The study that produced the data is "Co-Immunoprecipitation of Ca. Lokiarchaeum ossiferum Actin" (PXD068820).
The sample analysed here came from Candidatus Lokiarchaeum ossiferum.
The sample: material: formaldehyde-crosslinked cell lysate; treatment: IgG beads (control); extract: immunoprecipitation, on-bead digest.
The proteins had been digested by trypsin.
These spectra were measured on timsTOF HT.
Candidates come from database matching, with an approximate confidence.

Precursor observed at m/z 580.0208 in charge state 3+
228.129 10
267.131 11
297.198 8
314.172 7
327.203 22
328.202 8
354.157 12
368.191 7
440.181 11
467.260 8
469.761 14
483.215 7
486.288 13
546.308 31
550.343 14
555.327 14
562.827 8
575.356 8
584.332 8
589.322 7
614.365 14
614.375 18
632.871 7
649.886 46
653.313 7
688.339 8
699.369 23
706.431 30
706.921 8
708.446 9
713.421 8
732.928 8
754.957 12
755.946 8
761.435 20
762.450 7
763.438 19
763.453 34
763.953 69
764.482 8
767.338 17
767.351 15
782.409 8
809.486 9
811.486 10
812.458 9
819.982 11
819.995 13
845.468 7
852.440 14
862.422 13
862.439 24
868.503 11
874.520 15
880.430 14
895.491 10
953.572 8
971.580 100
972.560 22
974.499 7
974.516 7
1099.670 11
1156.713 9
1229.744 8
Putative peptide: VLNIAAGKPIGLTELTK (99%)
Chemical formula: C79H140N20O23 | Intensity explained: 37% | Bond coverage: 10 of 16 | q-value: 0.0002 | Species: Candidatus Lokiarchaeum | Order not fixed by the main ion series: G11-K17
What each peak is: b3 = 327.203, y9^2 = 486.288, y10^2 = 550.343, y12^2 = 614.365, y13^2 = 649.886, y14^2 = 706.431, y7 = 761.435, y15^2 = 763.453, y16-NH3^2 = 811.486, y16^2 = 819.995, y8 = 874.520, y9-H2O = 953.572, y9 = 971.580, y10 = 1099.670, y11 = 1156.713